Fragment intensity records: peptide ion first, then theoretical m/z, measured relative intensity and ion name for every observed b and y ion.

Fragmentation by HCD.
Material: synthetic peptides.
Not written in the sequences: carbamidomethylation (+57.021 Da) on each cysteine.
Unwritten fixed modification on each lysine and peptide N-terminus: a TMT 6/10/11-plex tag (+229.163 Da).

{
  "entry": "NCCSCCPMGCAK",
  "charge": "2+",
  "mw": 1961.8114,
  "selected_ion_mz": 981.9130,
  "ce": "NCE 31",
  "masses": [344.213,376.276,447.313,504.244,607.344,664.365,751.306,892.458,911.337,1052.489,1071.368,1212.520,1356.482,1459.582,1587.550,1619.613],
  "heights": [28,44,30,15,19,44,18,100,29,48,63,21,19,25,20,14],
  "annotation": ["b1","y1","y2","b2","y3","y4","b4","y6","b5","y7","b6","y8","b9","y10","b11","y11"]
}

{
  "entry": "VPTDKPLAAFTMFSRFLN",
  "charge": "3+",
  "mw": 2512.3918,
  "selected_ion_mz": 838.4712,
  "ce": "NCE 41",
  "masses": [133.061,246.145,329.239,426.291,500.316,527.339,548.842,605.384,636.346,640.903,642.366,676.421,749.955,783.415,800.479,865.999,914.455,936.524,939.534,1015.503,1093.088,1162.571,1233.609,1304.646,1417.730,1514.782],
  "heights": [3,2,100,1,13,2,3,11,4,13,31,14,7,3,12,4,2,10,1,3,7,3,4,3,1,5],
  "annotation": ["y1","y2","b1","b2","b5^2","b3","b6^2","b7^2","y5","b8^2","b4","b9^2","b10^2","y6","b11^2","b12^2","y7","y14^2","b13^2","y8","y17^2","y9","y10","y11","y12","y13"]
}

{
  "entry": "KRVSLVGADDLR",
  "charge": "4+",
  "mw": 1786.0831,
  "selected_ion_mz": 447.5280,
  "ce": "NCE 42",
  "masses": [175.119,248.515,281.537,288.203,294.218,310.548,348.243,372.268,381.266,400.273,403.230,421.802,423.952,462.294,465.318,500.636,518.257,521.860,571.395,589.294,599.905,646.315,692.937,745.384],
  "heights": [35,5,2,100,2,13,3,9,2,6,10,2,1,4,12,1,6,8,4,2,7,12,2,2],
  "annotation": ["y1","b2^3","b3^3","y2","b1^2","b4^3","b5^3","b2^2","b6^3","b7^3","y3","b3^2","b8^3","b9^3","b4^2","b10^3","y4","b5^2","b6^2","y5","b7^2","y6","b9^2","y7"]
}

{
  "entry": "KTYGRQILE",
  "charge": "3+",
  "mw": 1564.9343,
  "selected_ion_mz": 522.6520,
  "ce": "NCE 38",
  "masses": [148.060,261.145,294.218,344.742,426.273,454.784,532.834,587.428,596.864,653.406,709.948,715.410,878.473,979.521],
  "heights": [46,49,37,17,26,26,100,3,14,20,9,14,14,29],
  "annotation": ["y1","y2","b1^2","b2^2","b3^2","b4^2","b5^2","b1","b6^2","b7^2","b8^2","y6","y7","y8"]
}

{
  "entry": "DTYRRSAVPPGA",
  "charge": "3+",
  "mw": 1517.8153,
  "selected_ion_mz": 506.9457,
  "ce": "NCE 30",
  "masses": [244.129,341.182,345.197,587.820,589.828],
  "heights": [25,100,50,75,50],
  "annotation": ["y3","y4","b1","y11^2","b8^2"]
}

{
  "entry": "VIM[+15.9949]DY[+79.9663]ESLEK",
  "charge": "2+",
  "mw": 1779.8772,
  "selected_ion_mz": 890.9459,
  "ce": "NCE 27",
  "masses": [329.239,376.276,442.323,505.318,589.358,618.402,704.385,705.434,726.830,834.477,1076.457,1077.507,1192.534,1276.573,1339.569,1405.616,1452.653],
  "heights": [100,83,72,23,14,11,35,27,4,7,6,38,13,15,12,11,18],
  "annotation": ["b1","y1","b2","y2","b3","y3","b4","y4","y9^2","y5","b6","y6","y7","b8","y8","b9","y9"]
}

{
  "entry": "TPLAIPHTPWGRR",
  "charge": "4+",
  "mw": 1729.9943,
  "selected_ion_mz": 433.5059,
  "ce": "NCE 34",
  "masses": [175.119,303.832,331.220,336.190,386.714,388.242,428.271,455.244,503.770,541.355,560.312,574.321,595.831,612.392,671.374,672.387,725.476,772.421],
  "heights": [16,6,31,22,14,1,2,20,100,36,4,1,7,66,11,4,5,4],
  "annotation": ["y1","y7^3","y2","y5^2","y6^2","y3","b2","y7^2","y8^2","b3","y9^2","y4","y10^2","b4","y5","b10^2","b5","y6"]
}

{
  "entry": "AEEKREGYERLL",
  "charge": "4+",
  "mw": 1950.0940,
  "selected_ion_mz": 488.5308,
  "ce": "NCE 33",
  "masses": [132.102,245.186,301.207,358.222,401.236,401.287,420.243,430.250,458.779,464.944,474.598,507.958,517.612,518.283,530.330,550.972,559.292,569.646,693.393,750.414,879.457],
  "heights": [14,3,7,14,7,7,7,24,24,100,10,24,28,7,17,7,34,3,7,17,14],
  "annotation": ["y1","y2","b1","b5^3","b6^3","y3","b7^3","b2","b4^2","y9^3","b8^3","y10^3","b9^3","y8^2","y4","y11^3","b3","b10^3","y5","y6","y7"]
}

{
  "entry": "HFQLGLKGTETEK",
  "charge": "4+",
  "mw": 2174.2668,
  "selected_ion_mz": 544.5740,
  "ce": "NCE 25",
  "masses": [257.652,303.687,321.682,367.229,376.276,378.224,406.734,428.273,447.280,455.278,463.276,474.285,480.962,505.318,511.980,514.298,523.977,554.666,557.659,600.673,603.689,606.366,625.871,641.905,642.356,670.416,682.414,710.924,720.940,735.409,755.440,767.466,785.461,812.462,831.496,836.456,893.478],
  "heights": [2,12,90,18,35,41,43,59,16,2,8,6,20,29,8,18,37,2,12,8,6,49,45,14,18,10,20,100,8,31,8,59,16,10,2,8,27],
  "annotation": ["b2^2","y3^2","b3^2","b1","y1","b4^2","b5^2","b7^3","b8^3","y8^3","b6^2","y9^3","b9^3","y2","y10^3","b2","b10^3","y11^3","b11^3","b12^3","y12^3","y3","y7^2","b7^2","b3","b8^2","y8^2","y9^2","b9^2","y4","b4","y10^2","b10^2","b5","y11^2","y5","y6"]
}

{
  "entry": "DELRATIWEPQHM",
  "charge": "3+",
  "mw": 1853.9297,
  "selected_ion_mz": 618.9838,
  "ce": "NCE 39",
  "masses": [150.058,287.117,345.197,372.216,407.735,415.176,458.258,474.240,512.229,514.801,587.324,607.840,672.361,720.888,743.425,784.917,915.510,1028.594,1214.673,1343.716],
  "heights": [3,70,20,11,1,1,18,27,6,34,13,57,100,31,2,19,3,6,4,5],
  "annotation": ["y1","y2","b1","b4^2","b5^2","y3","b6^2","b2","y4","b7^2","b3","b8^2","b9^2","b10^2","b4","b11^2","b6","b7","b8","b9"]
}

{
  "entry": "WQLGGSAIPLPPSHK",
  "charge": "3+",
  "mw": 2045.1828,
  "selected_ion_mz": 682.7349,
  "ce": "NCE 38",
  "masses": [257.171,300.687,349.213,376.276,397.740,416.250,502.808,513.335,544.308,600.367,657.392,697.419,714.414,771.435,794.472,858.467,907.556,929.504,1004.609,1042.588,1252.725],
  "heights": [10,8,28,21,100,4,1,10,11,11,9,25,4,5,38,14,2,33,5,20,2],
  "annotation": ["y2^2","y3^2","y4^2","y1","y5^2","b1","y7^2","y2","b2","y3","b3","y4","b4","b5","y5","b6","y6","b7","y7","b8","b10"]
}

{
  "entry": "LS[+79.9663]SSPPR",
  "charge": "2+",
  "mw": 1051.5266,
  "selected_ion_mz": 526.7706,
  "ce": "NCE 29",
  "masses": [175.119,272.172,343.254,369.224,456.257,510.253,543.289,684.317],
  "heights": [20,5,10,100,11,13,38,26],
  "annotation": ["y1","y2","b1","y3","y4","b2","y5","b4"]
}

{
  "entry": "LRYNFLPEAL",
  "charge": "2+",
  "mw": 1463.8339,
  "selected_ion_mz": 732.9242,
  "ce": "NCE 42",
  "masses": [132.102,203.139,332.182,343.254,429.234,462.269,499.355,518.811,542.318,567.337,631.858,662.419,667.377,776.462,923.530,1036.614,1122.594,1262.709],
  "heights": [49,28,5,18,29,100,17,74,1,32,35,4,2,32,51,23,1,7],
  "annotation": ["y1","y2","y3","b1","y4","b5^2","b2","b6^2","y5","b7^2","b8^2","b3","b9^2","b4","b5","b6","y9","b8"]
}